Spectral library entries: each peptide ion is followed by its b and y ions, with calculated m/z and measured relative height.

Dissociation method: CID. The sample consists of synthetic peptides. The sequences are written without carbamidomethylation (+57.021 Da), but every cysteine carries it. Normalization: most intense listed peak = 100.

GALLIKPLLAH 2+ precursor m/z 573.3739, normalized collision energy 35
(227.114 | 15) = y_2
(242.150 | 38) = b_3
(339.719 | 3) = y_6++
(340.198 | 6) = y_3
(355.234 | 48) = b_4
(396.261 | 5) = y_7++
(452.803 | 40) = y_8++
(453.282 | 16) = y_4
(460.321 | 5) = b_9++
(468.318 | 34) = b_5
(495.839 | 33) = b_10++
(509.345 | 55) = y_9++
(544.863 | 27) = y_10++
(550.335 | 100) = y_5
(596.413 | 2) = b_6
(678.430 | 95) = y_6
(791.514 | 100) = y_7
(806.550 | 6) = b_8
(904.598 | 23) = y_8
(919.634 | 24) = b_9
(990.671 | 97) = b_10
(1017.682 | 1) = y_9

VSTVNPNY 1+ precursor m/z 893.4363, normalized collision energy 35
(296.124 | 7) = y_2
(387.224 | 1) = b_4
(393.177 | 100) = y_3
(501.267 | 38) = b_5
(507.220 | 71) = y_4
(598.320 | 5) = b_6
(606.288 | 4) = y_5
(707.336 | 10) = y_6
(712.362 | 32) = b_7
(794.368 | 3) = y_7

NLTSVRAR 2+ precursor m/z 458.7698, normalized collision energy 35
(175.119 | 100) = y_1
(228.134 | 23) = b_2
(246.156 | 33) = y_2
(294.682 | 7) = y_5++
(329.182 | 12) = b_3
(336.195 | 22) = b_6++
(345.206 | 32) = y_6++
(371.714 | 19) = b_7++
(401.748 | 30) = y_7++
(402.257 | 10) = y_3
(416.214 | 6) = b_4
(501.326 | 7) = y_4
(515.282 | 2) = b_5
(588.358 | 22) = y_5
(671.383 | 16) = b_6
(689.405 | 41) = y_6
(742.421 | 40) = b_7

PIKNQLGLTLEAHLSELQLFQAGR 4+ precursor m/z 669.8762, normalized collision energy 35
(232.140 | 3) = y_2
(289.656 | 6) = y_5++
(303.178 | 12) = y_3
(339.239 | 2) = b_3
(346.198 | 5) = y_6++
(347.716 | 3) = b_6++
(410.227 | 5) = y_7++
(431.236 | 33) = y_4
(432.769 | 11) = b_8++
(466.769 | 5) = y_8++
(472.605 | 3) = b_13+++
(483.293 | 5) = b_9++
(510.300 | 3) = b_14+++
(531.291 | 1) = y_9++
(533.614 | 2) = y_14+++
(539.835 | 11) = b_10++
(571.309 | 4) = y_15+++
(578.305 | 75) = y_5
(581.341 | 3) = b_5
(582.325 | 21) = b_16+++
(604.356 | 12) = b_11++
(604.992 | 6) = y_16+++
(620.019 | 49) = b_17+++
(631.349 | 3) = y_11++
(639.874 | 5) = b_12++
(642.686 | 7) = y_17+++
(661.693 | 6) = y_18+++
(691.389 | 48) = y_6
(694.425 | 7) = b_6
(699.878 | 2) = y_12++
(700.400 | 36) = b_19+++
(708.404 | 5) = b_13++
(735.397 | 6) = y_13++
(742.074 | 1) = y_20+++
(749.423 | 11) = b_20+++
(751.446 | 7) = b_7
(764.946 | 7) = b_14++
(780.089 | 3) = y_21+++
(792.109 | 7) = b_21+++
(799.918 | 10) = y_14++
(808.462 | 9) = b_15++
(815.788 | 19) = b_22+++
(819.447 | 13) = y_7
(822.787 | 9) = y_22+++
(834.795 | 5) = b_23+++
(856.460 | 8) = y_15++
(860.482 | 3) = y_23+++
(864.530 | 10) = b_8
(872.983 | 78) = b_16++
(906.984 | 6) = y_16++
(929.525 | 43) = b_17++
(932.531 | 3) = y_8
(963.526 | 4) = y_17++
(965.578 | 2) = b_9
(992.037 | 2) = y_18++
(993.555 | 100) = b_18++
(1050.097 | 35) = b_19++
(1123.631 | 4) = b_20++
(1148.606 | 1) = y_10

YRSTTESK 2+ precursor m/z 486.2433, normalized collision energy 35
(147.113 | 5) = y_1
(234.145 | 42) = y_2
(320.172 | 4) = b_2
(363.187 | 2) = y_3
(369.674 | 2) = b_6++
(404.712 | 3) = y_7++
(413.190 | 3) = b_7++
(464.235 | 19) = y_4
(565.283 | 2) = y_5
(609.299 | 5) = b_5
(652.315 | 8) = y_6
(738.342 | 100) = b_6
(808.416 | 4) = y_7
(825.374 | 22) = b_7

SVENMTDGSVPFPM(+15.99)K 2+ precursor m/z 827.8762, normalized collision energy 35
(391.201 | 26) = y_3
(538.269 | 2) = y_4
(561.234 | 5) = b_5
(635.322 | 100) = y_5
(662.281 | 2) = b_6
(670.305 | 2) = y_12++
(734.391 | 15) = y_6
(777.308 | 6) = b_7
(821.423 | 2) = y_7
(834.330 | 1) = b_8
(878.444 | 8) = y_8
(921.362 | 5) = b_9
(993.471 | 7) = y_9
(1020.430 | 22) = b_10
(1094.519 | 12) = y_10
(1117.483 | 1) = b_11
(1225.559 | 2) = y_11
(1264.551 | 18) = b_12
(1339.602 | 4) = y_12
(1508.640 | 2) = b_14